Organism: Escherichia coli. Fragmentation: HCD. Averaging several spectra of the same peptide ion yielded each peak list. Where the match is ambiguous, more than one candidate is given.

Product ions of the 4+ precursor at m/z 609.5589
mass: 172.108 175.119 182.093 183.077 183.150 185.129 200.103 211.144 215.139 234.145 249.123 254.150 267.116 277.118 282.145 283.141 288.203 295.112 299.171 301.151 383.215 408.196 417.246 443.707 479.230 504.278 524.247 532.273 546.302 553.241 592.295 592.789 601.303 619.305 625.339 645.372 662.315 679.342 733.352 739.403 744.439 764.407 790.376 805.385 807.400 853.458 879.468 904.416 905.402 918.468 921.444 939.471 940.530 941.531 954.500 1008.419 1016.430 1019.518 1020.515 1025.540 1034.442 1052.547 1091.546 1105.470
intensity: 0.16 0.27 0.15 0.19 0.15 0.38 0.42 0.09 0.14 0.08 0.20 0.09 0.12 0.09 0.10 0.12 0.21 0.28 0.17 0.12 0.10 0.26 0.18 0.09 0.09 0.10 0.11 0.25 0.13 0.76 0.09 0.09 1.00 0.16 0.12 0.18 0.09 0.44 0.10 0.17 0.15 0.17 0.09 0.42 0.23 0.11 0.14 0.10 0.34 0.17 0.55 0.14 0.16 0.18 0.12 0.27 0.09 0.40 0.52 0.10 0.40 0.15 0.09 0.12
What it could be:
1. VMIHQPLGGYQGQ[+0.9840]ATDIEIHAR (prob. 0.30)
2. VMIHQPLGGYQ[+0.9840]GQATDIEIHAR (prob. 0.30)
3. VMIHQ[+0.9840]PLGGYQGQATDIEIHAR (prob. 0.30)
Protein match: ATP-dependent Clp protease proteolytic subunit (clpP, P0A6G7); Protein positions: 133-154; Protein's organism: Escherichia coli
Annotated peaks under the best match: 175.119 y1, 383.215 y3, 625.339 y5, 853.458 y7, 954.500 y8, 1025.540 y9, 592.295 b5-NH3